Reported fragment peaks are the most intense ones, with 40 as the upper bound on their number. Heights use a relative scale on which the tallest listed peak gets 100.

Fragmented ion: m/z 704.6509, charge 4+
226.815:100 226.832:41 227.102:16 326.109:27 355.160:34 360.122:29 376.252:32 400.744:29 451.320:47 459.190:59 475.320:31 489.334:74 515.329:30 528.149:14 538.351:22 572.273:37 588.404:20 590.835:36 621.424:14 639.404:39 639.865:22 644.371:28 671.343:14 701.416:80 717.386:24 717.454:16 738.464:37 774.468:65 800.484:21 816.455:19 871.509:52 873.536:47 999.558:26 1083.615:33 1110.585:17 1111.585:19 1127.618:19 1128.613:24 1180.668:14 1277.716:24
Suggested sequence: (tmtpro)-AVLEGVPEQPLTPPPGIVTVNIDR (prob. 90%)
Modified residues: a TMTpro tag on the N-terminus
Molecular formula: C121[13C]7H212N30[15N]2O38
Explained intensity: 28%
Order not shown by the fragments: E4-G5, P7-T12, P15-I17, T19-R24
Annotation:
717.39,y6
816.46,y7
1083.62,y10
1180.67,y11
590.84,y11(2+)
1277.72,y12
376.25,b1
475.32,b2
588.40,b3
774.47,b5
873.54,b6
355.16,internal PEQ
Probably mixed in: (tmtpro)-AIPDVALQQNIEGLVAR [z=3] - b2 489.33, y5 515.33, y6 644.37, b4 701.42, b5 800.48, y9 999.56, y10 1127.62

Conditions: For digestion, trypsin was used. Note that the instrument was Orbitrap Fusion Lumos.